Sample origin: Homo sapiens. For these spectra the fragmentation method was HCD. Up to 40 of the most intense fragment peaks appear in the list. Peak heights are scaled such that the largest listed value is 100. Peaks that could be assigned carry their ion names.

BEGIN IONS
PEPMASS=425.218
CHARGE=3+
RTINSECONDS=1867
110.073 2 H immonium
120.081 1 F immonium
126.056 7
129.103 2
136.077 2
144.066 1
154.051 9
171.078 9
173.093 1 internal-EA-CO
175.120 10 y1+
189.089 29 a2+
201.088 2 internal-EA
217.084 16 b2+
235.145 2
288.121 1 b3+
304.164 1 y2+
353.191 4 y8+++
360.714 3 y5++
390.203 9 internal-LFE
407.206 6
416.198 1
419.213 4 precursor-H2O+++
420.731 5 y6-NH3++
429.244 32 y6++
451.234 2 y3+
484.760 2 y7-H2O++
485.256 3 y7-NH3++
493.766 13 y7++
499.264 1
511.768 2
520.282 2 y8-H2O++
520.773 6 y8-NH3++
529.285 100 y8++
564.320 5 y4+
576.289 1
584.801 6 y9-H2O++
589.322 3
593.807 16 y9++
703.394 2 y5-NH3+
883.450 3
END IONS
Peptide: SEAEHRLFER
Assignment confidence: 99%
Modified residues: none
Molecular formula: C54H84N18O18
Calculated mass: 1272.6211 Da
Explained intensity: 85%
Bond coverage: 9 of 9
Protein: Neuronal acetylcholine receptor subunit alpha-3 (CHRNA3, P32297)
Location: 32-41
Protein's organism: Homo sapiens
Order not fixed by the main ion series: none